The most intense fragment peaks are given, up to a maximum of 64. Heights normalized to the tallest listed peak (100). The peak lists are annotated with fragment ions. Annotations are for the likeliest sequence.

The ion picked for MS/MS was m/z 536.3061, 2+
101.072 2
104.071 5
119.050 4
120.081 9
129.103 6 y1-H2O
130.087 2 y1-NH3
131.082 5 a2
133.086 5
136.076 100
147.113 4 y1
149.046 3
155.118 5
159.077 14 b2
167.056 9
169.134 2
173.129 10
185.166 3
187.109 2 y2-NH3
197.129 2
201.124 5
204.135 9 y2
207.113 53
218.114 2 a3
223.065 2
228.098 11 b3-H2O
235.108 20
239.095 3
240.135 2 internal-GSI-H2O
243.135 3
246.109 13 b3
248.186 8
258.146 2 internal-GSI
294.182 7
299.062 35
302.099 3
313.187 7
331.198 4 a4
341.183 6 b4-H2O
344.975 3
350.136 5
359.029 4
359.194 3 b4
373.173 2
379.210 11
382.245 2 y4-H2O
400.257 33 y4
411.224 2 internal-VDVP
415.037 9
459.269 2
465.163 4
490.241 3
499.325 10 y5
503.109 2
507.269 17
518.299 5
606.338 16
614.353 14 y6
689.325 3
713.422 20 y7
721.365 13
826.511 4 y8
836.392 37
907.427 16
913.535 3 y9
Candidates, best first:
#1 TGSIVDVPVGK	0.99
Modifications: none
Chemical formula: C47H82N12O16
Monoisotopic mass: 1070.5972 Da
Precursor mass error: +0.4 ppm
Intensity explained: 28%
Protein match: ATP synthase subunit alpha, mitochondrial (ATPA, P26854)
Position in protein: 92-102
Measured neutral mass: 1070.598 Da

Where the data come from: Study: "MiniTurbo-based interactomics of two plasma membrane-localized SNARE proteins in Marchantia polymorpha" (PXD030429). The sample analysed here came from Marchantia polymorpha. Peptides were produced with trypsin as the protease. Which instrument and fragmentation? Q Exactive and HCD.